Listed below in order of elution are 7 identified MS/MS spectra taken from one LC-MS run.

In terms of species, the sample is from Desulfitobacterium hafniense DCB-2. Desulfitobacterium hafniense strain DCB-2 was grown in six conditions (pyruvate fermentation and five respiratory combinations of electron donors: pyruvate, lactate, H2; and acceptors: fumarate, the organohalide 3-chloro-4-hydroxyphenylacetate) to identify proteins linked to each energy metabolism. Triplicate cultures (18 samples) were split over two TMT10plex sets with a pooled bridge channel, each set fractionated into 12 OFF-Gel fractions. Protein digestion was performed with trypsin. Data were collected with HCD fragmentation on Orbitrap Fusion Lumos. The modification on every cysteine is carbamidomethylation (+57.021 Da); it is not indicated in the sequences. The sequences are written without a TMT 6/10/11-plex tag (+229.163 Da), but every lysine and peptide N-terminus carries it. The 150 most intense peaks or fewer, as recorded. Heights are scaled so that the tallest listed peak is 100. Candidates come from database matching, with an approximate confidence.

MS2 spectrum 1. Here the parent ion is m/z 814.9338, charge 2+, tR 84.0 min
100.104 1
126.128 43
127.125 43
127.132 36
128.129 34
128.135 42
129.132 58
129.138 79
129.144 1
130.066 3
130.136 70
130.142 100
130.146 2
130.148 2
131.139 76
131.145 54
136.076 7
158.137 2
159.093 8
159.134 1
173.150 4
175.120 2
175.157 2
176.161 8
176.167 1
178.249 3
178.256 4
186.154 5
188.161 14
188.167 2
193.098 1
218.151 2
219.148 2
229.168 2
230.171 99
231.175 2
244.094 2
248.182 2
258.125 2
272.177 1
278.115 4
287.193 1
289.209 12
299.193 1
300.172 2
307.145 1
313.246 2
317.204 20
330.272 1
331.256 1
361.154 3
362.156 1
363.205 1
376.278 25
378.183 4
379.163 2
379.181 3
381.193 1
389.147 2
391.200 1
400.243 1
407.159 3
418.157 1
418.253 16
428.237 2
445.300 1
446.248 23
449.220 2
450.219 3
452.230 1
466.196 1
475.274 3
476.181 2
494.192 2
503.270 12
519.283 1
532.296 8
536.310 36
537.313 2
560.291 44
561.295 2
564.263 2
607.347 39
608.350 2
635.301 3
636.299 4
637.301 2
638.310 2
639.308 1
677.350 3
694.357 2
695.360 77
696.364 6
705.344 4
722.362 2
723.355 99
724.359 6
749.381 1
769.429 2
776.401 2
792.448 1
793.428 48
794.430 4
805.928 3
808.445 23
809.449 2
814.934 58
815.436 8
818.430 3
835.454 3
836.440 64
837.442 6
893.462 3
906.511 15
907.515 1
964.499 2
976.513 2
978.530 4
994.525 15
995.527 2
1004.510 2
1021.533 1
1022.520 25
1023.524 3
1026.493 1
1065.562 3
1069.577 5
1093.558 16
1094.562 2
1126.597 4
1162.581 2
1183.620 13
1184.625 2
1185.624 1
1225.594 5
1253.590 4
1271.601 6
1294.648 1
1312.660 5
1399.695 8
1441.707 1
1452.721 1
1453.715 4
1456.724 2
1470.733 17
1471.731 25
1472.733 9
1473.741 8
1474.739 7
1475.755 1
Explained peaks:
y1+ +K	376.278
y2+ +C	536.310
y3+ +A	607.347
y4+ +W	793.428
y5+ +I	906.511
y6+ +Y	1069.577
y7+ +G	1126.597
y8+ +G	1183.620
y9+ +E	1312.660
b1+ +S	317.204
b2+ +E	446.248
b3+ +G	503.270
b4+ +G	560.291
b5+ +Y	723.355
b6+ +I	836.440
b7+ +W	1022.520
b8+ +A	1093.558
b9+ +C	1253.590
y2-NH3+	519.283
y4-NH3+	776.401
y9-H2O+	1294.648
b2-H2O+	428.237
b5-H2O+	705.344
b6-H2O+	818.430
b7-H2O+	1004.510
a1+	289.209
a2+	418.253
a3+	475.274
a4+	532.296
a5+	695.360
a6+	808.445
a7+	994.525
a8+	1065.562
a9+	1225.594
parent-H2O++	805.928
parent++	814.934
internal EGG	244.094
internal WA	258.125
internal IW-CO	272.177
internal GGY	278.115
internal IW	300.172
internal GGYI	391.200
internal EGGY	407.159
internal WAC	418.157
Imm-Y	136.076
Imm-W	159.093
cleaved tag	230.171
reporter	126.128
reporter	127.125
reporter	127.132
reporter	128.129
reporter	128.135
reporter	129.132
reporter	129.138
reporter	129.144
reporter	130.136
reporter	130.142
reporter	130.146
reporter	130.148
reporter	131.139
reporter	131.145
cleaved tag isotope	231.175
y2+ isotope	537.313
b4+ isotope	561.295
y3+ isotope	608.350
a5+ isotope	696.364
b5+ isotope	724.359
y4+ isotope	794.430
a6+ isotope	809.449
parent++ isotope	815.436
b6+ isotope	837.442
y5+ isotope	907.515
a7+ isotope	995.527
b7+ isotope	1023.524
b8+ isotope	1094.562
y8+ isotope	1184.625
y8+ 2nd isotope	1185.624
First choice: SEGGYIWACK
Probability correct: 99%
Also possible: n/a

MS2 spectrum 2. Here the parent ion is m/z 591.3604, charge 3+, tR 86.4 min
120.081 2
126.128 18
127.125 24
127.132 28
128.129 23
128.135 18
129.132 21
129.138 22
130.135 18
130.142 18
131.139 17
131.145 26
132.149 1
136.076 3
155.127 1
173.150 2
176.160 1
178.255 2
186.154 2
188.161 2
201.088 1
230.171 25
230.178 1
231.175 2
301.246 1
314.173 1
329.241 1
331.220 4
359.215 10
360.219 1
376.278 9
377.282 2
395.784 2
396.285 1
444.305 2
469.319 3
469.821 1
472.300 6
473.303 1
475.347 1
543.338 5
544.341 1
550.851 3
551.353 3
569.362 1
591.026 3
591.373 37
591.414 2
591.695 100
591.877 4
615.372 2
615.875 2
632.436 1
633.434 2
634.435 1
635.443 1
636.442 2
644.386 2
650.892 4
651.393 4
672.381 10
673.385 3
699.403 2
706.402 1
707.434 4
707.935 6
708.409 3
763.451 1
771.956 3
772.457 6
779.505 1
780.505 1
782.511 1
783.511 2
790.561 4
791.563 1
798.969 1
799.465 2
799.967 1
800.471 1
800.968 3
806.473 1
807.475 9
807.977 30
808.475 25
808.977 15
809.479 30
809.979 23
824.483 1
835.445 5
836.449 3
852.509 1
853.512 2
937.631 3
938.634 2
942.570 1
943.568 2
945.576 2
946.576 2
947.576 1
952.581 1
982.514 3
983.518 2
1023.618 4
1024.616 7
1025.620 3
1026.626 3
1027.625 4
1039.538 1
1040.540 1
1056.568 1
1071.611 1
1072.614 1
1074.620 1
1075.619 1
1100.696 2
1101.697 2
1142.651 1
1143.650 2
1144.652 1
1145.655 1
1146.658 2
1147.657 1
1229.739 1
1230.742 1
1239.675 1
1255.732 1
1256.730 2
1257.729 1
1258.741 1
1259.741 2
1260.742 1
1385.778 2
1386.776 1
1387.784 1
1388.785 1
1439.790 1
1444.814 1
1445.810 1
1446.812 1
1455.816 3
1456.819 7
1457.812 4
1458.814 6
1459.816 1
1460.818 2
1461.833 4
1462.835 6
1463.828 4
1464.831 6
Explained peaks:
y1+ +K	376.278
y3+ +GK	790.561
y3++	395.784
y4+ +F	937.631
y4++	469.319
y5+ +Y	1100.696
y5++	550.851
y6+ +E	1229.739
y6++	615.372
y7++ +A	650.892
y8++ +L	707.434
b1+ +E	359.215
b2+ +L	472.300
b3+ +A	543.338
b4+ +E	672.381
b5+ +Y	835.445
b6+ +F	982.514
b7+ +G	1039.538
a1+	331.220
a2+	444.305
a4+	644.386
internal LAE	314.173
Imm-F	120.081
Imm-Y	136.076
cleaved tag	230.171
reporter	126.128
reporter	127.125
reporter	127.132
reporter	128.129
reporter	128.135
reporter	129.132
reporter	129.138
reporter	130.135
reporter	130.142
reporter	131.139
reporter	131.145
reporter isotope	132.149
cleaved tag isotope	231.175
b1+ isotope	360.219
y1+ isotope	377.282
y3++ isotope	396.285
y4++ isotope	469.821
b2+ isotope	473.303
b3+ isotope	544.341
y5++ isotope	551.353
y6++ isotope	615.875
y7++ isotope	651.393
b4+ isotope	673.385
y8++ isotope	707.935
y3+ isotope	791.563
b5+ isotope	836.449
y4+ isotope	938.634
b6+ isotope	983.518
b7+ isotope	1040.540
y5+ isotope	1101.697
y6+ isotope	1230.742
First choice: ELAEYFGKK
Probability correct: 99%
Also possible: n/a

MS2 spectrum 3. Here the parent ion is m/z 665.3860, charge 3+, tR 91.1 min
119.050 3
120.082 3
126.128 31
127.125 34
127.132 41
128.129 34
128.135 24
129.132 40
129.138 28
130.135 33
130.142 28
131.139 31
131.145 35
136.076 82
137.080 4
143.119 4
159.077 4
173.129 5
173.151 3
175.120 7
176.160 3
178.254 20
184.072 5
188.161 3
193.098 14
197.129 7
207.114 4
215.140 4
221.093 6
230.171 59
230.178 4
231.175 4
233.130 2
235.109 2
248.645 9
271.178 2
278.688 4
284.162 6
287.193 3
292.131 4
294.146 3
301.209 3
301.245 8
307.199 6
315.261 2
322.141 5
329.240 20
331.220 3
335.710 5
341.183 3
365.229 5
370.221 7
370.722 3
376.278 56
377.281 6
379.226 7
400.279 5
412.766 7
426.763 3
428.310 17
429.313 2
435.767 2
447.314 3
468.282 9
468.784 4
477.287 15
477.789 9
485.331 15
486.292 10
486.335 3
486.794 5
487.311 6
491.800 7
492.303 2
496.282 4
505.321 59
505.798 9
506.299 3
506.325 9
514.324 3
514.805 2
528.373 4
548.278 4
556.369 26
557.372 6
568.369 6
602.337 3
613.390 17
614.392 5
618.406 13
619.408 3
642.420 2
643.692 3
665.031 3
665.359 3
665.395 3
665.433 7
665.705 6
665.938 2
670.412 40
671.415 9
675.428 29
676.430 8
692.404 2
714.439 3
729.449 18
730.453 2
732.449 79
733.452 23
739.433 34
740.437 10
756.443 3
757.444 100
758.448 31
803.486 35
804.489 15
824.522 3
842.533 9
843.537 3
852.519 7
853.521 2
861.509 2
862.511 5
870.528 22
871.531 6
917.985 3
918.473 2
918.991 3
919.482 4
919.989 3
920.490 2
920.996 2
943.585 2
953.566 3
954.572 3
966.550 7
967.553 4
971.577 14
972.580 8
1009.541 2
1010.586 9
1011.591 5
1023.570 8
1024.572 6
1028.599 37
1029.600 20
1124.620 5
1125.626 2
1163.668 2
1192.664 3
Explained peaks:
y1+ +K	376.278
y2+ +E	505.321
y3+ +L	618.406
y4+ +G	675.428
y5+ +G	732.449
y6+ +A	803.486
y7+ +Y	966.550
y8+ +G	1023.570
y9+ +T	1124.620
b1+ +V	329.240
b2+ +V	428.310
b3+ +G	485.331
b4+ +A	556.369
b5+ +G	613.390
b6+ +G	670.412
b7+ +S	757.444
b8+ +L	870.528
b9+ +T	971.577
b10+ +G	1028.599
y2-H2O+	487.311
y5-H2O+	714.439
b7-H2O+	739.433
b8-H2O+	852.519
b9-H2O+	953.566
b10-H2O+	1010.586
a1+	301.245
a4+	528.373
a6+	642.420
a7+	729.449
a8+	842.533
a9+	943.585
internal TG	159.077
internal GY-CO	193.098
internal LT-H2O	197.129
internal YA-CO	207.114
internal LT	215.140
internal GY	221.093
internal YA	235.109
internal GYA	292.131
internal TGY	322.141
Imm-Y	136.076
cleaved tag	230.171
reporter	126.128
reporter	127.125
reporter	127.132
reporter	128.129
reporter	128.135
reporter	129.132
reporter	129.138
reporter	130.135
reporter	130.142
reporter	131.139
reporter	131.145
Imm-Y isotope	137.080
cleaved tag isotope	231.175
y1+ isotope	377.281
b2+ isotope	429.313
b3+ isotope	486.335
y2+ isotope	506.325
b4+ isotope	557.372
b5+ isotope	614.392
y3+ isotope	619.408
b6+ isotope	671.415
y4+ isotope	676.430
a7+ isotope	730.453
y5+ isotope	733.452
b7-H2O+ isotope	740.437
b7+ isotope	758.448
y6+ isotope	804.489
a8+ isotope	843.537
b8-H2O+ isotope	853.521
b8+ isotope	871.531
b9-H2O+ isotope	954.572
y7+ isotope	967.553
b9+ isotope	972.580
b10-H2O+ isotope	1011.591
y8+ isotope	1024.572
b10+ isotope	1029.600
y9+ isotope	1125.626
First choice: VVGAGGSLTGYAGGLEK
Probability correct: 99%
Also possible: n/a

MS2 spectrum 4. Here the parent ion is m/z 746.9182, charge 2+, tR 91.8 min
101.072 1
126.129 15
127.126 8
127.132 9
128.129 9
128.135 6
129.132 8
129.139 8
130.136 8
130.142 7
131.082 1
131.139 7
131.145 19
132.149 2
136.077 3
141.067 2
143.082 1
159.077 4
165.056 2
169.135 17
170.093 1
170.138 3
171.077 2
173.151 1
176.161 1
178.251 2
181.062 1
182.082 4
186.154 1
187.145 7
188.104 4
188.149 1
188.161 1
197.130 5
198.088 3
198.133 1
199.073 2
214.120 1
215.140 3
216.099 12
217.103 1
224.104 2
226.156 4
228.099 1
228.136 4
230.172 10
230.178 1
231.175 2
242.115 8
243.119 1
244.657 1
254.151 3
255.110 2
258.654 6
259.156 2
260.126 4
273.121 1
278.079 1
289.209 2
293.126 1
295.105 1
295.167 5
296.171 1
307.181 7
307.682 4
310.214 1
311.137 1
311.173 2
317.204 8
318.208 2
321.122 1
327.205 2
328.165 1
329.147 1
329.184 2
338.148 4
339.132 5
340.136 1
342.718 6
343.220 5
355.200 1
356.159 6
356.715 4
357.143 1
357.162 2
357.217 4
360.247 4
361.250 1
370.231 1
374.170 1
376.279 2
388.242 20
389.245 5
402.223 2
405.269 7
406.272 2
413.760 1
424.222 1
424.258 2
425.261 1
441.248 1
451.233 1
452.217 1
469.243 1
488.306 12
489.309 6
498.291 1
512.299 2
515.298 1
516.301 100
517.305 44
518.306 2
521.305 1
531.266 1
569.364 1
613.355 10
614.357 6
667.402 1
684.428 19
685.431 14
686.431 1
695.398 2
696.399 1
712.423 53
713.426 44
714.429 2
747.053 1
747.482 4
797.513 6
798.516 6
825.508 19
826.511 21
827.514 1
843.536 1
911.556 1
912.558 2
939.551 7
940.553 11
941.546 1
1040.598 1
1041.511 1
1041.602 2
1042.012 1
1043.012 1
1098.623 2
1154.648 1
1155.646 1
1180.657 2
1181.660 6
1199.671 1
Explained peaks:
y1+ +Y	182.082
y2+ +L	295.167
b1+ +S	317.204
b2+ +A	388.242
b3+ +Q	516.301
b4+ +P	613.355
b5+ +V	712.423
b6+ +I	825.508
b7+ +N	939.551
b8+ +T	1040.598
b2-H2O+	370.231
b3-H2O+	498.291
b5-NH3+	695.398
b10-H2O+	1180.657
a1+	289.209
a2+	360.247
a3+	488.306
a5+	684.428
a6+	797.513
a7+	911.556
internal TG-CO	131.082
internal TG-H2O	141.067
internal TG	159.077
internal PV-CO	169.135
internal TL-CO	187.145
internal NT-CO	188.104
internal PV	197.130
internal NT-H2O	198.088
internal TL	215.140
internal NT	216.099
internal IN	228.136
internal TGT-H2O	242.115
internal NTG-H2O	255.110
internal TGT	260.126
internal NTG	273.121
internal PVI	310.214
internal INT-H2O	311.173
internal VIN	327.205
internal INT	329.184
internal NTGT	374.170
internal PVIN	424.258
Imm-Q	101.072
Imm-Y	136.077
cleaved tag	230.172
reporter	126.129
reporter	127.126
reporter	127.132
reporter	128.129
reporter	128.135
reporter	129.132
reporter	129.139
reporter	130.136
reporter	130.142
reporter	131.139
reporter	131.145
reporter isotope	132.149
internal PV-CO isotope	170.138
internal TL-CO isotope	188.149
internal PV isotope	198.133
internal NT isotope	217.103
cleaved tag isotope	231.175
internal TGT-H2O isotope	243.119
y2+ isotope	296.171
b1+ isotope	318.208
a2+ isotope	361.250
b2+ isotope	389.245
internal PVIN isotope	425.261
a3+ isotope	489.309
b3+ isotope	517.305
b3+ 2nd isotope	518.306
b4+ isotope	614.357
a5+ isotope	685.431
a5+ 2nd isotope	686.431
b5-NH3+ isotope	696.399
b5+ isotope	713.426
b5+ 2nd isotope	714.429
a6+ isotope	798.516
First choice: SAQPVINTGTLY
Probability correct: 99%
Also possible: n/a

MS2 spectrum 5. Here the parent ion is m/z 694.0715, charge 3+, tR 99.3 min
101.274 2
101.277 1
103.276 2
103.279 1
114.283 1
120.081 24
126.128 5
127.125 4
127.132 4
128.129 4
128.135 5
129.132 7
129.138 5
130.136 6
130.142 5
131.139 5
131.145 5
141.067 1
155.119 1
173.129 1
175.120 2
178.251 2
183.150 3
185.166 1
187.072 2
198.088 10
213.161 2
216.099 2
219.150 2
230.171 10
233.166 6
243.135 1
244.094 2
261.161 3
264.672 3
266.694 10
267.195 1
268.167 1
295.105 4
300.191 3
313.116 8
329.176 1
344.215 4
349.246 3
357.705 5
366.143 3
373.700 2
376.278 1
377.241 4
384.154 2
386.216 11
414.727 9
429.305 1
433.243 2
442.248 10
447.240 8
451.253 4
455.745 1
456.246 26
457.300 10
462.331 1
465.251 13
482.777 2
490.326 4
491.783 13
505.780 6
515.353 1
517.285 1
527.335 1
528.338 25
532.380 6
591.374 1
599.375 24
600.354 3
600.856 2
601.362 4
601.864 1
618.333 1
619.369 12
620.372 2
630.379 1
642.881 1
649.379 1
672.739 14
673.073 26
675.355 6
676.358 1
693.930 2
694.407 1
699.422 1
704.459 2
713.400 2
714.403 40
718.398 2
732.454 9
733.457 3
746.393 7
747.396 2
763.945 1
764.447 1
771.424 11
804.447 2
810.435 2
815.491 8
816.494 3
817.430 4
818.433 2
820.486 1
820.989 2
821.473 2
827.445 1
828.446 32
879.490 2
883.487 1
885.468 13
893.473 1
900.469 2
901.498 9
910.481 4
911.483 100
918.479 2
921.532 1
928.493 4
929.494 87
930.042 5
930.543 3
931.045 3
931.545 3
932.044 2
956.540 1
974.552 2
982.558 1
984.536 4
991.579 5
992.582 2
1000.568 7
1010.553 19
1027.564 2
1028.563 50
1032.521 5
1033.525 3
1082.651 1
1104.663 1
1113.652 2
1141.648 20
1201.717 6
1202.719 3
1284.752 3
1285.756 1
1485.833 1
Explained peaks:
y1+ +R	175.120
y2+ +K	532.380
y2++	266.694
y5+ +SSD	821.473
y7+ +GI	991.579
y8+ +I	1104.663
y9+ +P	1201.717
y9++	601.362
b1+ +F	377.241
b2+ +I	490.326
b3+ +E	619.369
b4+ +L	732.454
b5+ +M(ox)	879.490
y2-NH3+	515.353
y3-NH3+	630.379
y5-NH3+	804.447
y7-NH3+	974.552
y10-CH4SO+	1284.752
b5-CH4SO+	815.491
b8-CH4SO+	1082.651
a1+	349.246
a2+	462.331
a3+	591.374
a4+	704.459
parent-CH4SO+++	672.739
Imm-F	120.081
cleaved tag	230.171
reporter	126.128
reporter	127.125
reporter	127.132
reporter	128.129
reporter	128.135
reporter	129.132
reporter	129.138
reporter	130.136
reporter	130.142
reporter	131.139
reporter	131.145
y2++ isotope	267.195
y9++ isotope	601.864
b3+ isotope	620.372
parent-CH4SO+++ isotope	673.073
b4+ isotope	733.457
b5-CH4SO+ isotope	816.494
y7+ isotope	992.582
y9+ isotope	1202.719
y10-CH4SO+ isotope	1285.756
First choice: FIELM(ox)PIGISSDKR
Probability correct: 90%
Also possible: n/a

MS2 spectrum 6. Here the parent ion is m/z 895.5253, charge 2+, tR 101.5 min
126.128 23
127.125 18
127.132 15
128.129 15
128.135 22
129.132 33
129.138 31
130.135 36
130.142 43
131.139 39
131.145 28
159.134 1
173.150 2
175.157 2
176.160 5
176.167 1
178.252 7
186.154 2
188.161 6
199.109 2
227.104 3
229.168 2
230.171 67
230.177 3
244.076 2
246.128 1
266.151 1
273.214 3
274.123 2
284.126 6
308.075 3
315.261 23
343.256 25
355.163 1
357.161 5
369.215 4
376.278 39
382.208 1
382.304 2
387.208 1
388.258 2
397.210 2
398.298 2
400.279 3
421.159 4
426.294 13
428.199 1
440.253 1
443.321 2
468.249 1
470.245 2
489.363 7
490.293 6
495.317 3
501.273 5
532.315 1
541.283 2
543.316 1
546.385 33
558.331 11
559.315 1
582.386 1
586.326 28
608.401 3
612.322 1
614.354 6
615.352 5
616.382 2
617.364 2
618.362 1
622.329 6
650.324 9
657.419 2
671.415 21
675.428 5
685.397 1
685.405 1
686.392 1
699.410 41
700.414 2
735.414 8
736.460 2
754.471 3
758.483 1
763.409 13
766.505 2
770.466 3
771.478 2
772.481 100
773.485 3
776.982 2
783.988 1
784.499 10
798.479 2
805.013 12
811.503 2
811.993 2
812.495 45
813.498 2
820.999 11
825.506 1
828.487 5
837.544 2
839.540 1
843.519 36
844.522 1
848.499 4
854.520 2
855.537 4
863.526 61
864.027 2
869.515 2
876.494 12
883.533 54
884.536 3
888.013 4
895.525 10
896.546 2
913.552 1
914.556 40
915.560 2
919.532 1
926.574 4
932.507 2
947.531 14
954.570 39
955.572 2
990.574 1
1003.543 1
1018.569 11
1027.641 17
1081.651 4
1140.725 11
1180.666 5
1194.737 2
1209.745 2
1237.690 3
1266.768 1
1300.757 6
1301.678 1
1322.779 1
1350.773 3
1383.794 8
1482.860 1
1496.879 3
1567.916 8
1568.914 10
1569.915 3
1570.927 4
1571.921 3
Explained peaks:
y1+ +K	376.278
y2+ +I	489.363
y3+ +G	546.385
y4+ +E	675.428
y5+ +P	772.481
y6+ +A	843.519
y7+ +A	914.556
y8+ +I	1027.641
y9+ +L	1140.725
y10+ +C	1300.757
b1+ +L	343.256
b2+ +M(ox)	490.293
b3+ +C	650.324
b4+ +L	763.409
b5+ +I	876.494
b6+ +A	947.531
b7+ +A	1018.569
b10+ +PEG	1301.678
y4-H2O+	657.419
y5-H2O+	754.471
y6-H2O+	825.506
y11-CH4SO+	1383.794
b2-CH4SO+	426.294
b3-CH4SO+	586.326
b4-CH4SO+	699.410
b5-CH4SO+	812.495
b6-CH4SO+	883.533
b7-CH4SO+	954.570
b9-CH4SO+	1180.666
b10-CH4SO+	1237.690
b11-CH4SO+	1350.773
a1+	315.261
a3+	622.329
a4+	735.414
a5+	848.499
a6+	919.532
a7+	990.574
parent-CH4SO++	863.526
parent++	895.525
internal PE-CO	199.109
internal PE	227.104
internal CL-CO	246.128
internal CL	274.123
internal PEG	284.126
internal M(ox)C	308.075
internal APEG	355.163
internal CLI	387.208
internal PEGI	397.210
internal M(ox)CL	421.159
cleaved tag	230.171
reporter	126.128
reporter	127.125
reporter	127.132
reporter	128.129
reporter	128.135
reporter	129.132
reporter	129.138
reporter	130.135
reporter	130.142
reporter	131.139
reporter	131.145
b4-CH4SO+ isotope	700.414
y5+ isotope	773.485
b5-CH4SO+ isotope	813.498
y6+ isotope	844.522
parent-CH4SO++ isotope	864.027
b6-CH4SO+ isotope	884.536
y7+ isotope	915.560
b7-CH4SO+ isotope	955.572
First choice: LM(ox)CLIAAPEGIK
Probability correct: 99%
Also possible: n/a

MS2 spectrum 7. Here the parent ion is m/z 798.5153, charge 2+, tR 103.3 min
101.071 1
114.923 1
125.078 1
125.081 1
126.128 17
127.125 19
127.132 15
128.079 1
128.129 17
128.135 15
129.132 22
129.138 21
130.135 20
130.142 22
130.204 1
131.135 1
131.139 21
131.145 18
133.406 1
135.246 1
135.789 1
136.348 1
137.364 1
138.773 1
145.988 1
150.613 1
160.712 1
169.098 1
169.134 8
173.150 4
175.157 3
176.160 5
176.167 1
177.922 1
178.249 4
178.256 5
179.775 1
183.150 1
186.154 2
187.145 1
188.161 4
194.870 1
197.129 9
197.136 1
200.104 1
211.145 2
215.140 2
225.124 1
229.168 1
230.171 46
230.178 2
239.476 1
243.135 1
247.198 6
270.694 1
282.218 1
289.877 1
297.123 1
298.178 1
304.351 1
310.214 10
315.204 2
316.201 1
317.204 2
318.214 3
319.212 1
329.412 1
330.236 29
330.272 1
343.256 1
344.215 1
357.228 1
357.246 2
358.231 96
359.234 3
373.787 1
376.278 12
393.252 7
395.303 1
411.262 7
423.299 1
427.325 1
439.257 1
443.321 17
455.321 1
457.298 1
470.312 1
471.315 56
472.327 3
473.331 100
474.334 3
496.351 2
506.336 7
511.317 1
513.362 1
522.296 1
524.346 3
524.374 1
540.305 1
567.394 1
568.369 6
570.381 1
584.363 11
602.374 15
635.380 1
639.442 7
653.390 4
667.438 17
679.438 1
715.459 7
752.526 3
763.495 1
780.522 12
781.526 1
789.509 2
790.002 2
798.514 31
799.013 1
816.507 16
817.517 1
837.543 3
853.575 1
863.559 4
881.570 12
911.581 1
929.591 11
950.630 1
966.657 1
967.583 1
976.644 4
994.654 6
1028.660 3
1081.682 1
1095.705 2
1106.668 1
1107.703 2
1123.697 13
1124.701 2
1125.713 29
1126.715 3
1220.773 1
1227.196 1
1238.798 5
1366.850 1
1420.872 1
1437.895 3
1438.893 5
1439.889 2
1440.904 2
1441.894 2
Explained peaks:
y1+ +K	376.278
y2+ +P	473.331
y3+ +E	602.374
y4+ +L	715.459
y5+ +T	816.507
y6+ +L	929.591
y7+ +V	1028.660
y8+ +P	1125.713
y9+ +L	1238.798
b1+ +Q	358.231
b2+ +L	471.315
b3+ +P	568.369
b4+ +V	667.438
b5+ +L	780.522
b6+ +T	881.570
b7+ +L	994.654
b8+ +E	1123.697
y2-H2O+	455.321
y3-H2O+	584.363
y6-H2O+	911.581
y8-H2O+	1107.703
b5-NH3+	763.495
b6-H2O+	863.559
b7-H2O+	976.644
b8-NH3+	1106.668
a1+	330.236
a2+	443.321
a4+	639.442
a5+	752.526
a6+	853.575
a7+	966.657
a8+	1095.705
parent-H2O++	789.509
parent++	798.514
internal PV-CO	169.134
internal LP-CO	183.150
internal LT-CO	187.145
internal PV	197.129
internal LP	211.145
internal LT	215.140
internal LE-H2O	225.124
internal LE	243.135
internal LPV	310.214
internal PVLT	411.262
internal LPVL	423.299
internal PVLTL	524.346
internal PVLTLE	653.390
Imm-Q	101.071
cleaved tag	230.171
reporter	126.128
reporter	127.125
reporter	127.132
reporter	128.129
reporter	128.135
reporter	129.132
reporter	129.138
reporter	130.135
reporter	130.142
reporter	131.135
reporter	131.139
reporter	131.145
b1+ isotope	359.234
y2+ isotope	474.334
b5+ isotope	781.526
parent++ isotope	799.013
y5+ isotope	817.517
b8+ isotope	1124.701
y8+ isotope	1126.715
First choice: QLPVLTLEPK
Probability correct: 99%
Also possible: n/a